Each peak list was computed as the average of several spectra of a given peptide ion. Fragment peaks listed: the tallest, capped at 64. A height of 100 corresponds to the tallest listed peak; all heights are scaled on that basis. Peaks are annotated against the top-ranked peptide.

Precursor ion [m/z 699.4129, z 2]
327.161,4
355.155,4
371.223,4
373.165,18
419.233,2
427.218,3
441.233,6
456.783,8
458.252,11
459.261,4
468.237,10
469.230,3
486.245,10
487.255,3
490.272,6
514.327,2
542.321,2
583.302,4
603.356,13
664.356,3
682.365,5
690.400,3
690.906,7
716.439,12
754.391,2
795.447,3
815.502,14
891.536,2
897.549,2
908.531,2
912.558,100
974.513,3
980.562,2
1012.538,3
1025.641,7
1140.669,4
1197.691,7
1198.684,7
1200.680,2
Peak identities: y3 +LMR at 419.233, y4 +A at 490.272, y5 +L at 603.356, y6 +L at 716.439, y7 +V at 815.502, y8 +P at 912.558, y8^2 at 456.783, y9 +L at 1025.641, y10 +D at 1140.669, y11 +G at 1197.691, b4 at 373.165, b5 +L at 486.245, b6 +P at 583.302, b7 +V at 682.365, b8 +L at 795.447, b9 +L at 908.531, b4-H2O at 355.155, b5-H2O at 468.237, b7-H2O at 664.356, a5 at 458.252, precursor-H2O^2 at 690.400, a5 isotope at 459.261, b5 isotope at 487.255, y11 isotope at 1198.684
Call: SLGDLPVLLALMR
Certainty: confident
Modified residues: none | Molecular formula: C63H112N16O17S | Monoisotopic mass: 1396.8112 Da

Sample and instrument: The analysed material came from Zea mays. How were the ions fragmented? By CID.